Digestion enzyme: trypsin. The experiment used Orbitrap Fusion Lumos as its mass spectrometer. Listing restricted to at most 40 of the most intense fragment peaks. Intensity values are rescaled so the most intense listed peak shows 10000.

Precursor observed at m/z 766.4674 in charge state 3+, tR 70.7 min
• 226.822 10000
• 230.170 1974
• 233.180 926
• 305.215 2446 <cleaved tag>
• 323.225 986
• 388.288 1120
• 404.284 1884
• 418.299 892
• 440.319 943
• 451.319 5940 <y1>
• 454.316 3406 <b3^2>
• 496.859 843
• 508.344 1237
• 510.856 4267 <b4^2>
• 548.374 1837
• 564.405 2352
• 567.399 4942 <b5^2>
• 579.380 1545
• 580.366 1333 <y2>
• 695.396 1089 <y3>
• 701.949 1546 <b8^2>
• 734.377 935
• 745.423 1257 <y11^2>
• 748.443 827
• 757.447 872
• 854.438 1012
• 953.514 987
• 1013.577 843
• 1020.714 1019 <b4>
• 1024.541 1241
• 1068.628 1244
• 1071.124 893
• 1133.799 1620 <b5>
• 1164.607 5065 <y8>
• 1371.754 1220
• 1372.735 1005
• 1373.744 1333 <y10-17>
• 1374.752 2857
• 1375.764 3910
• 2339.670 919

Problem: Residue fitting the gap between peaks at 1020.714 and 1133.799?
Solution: The observed gap, 113.085, agrees with the residue mass of leucine or isoleucine (L/I), 113.084.

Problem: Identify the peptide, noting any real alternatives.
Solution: [+304.2071]-K[+304.2071]AVLLPGDLSDEK[+304.2071] - very high, 99%

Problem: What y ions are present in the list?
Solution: y1, y2, y3, y8 and y11.

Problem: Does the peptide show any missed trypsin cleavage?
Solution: Uncut after K1; total 1.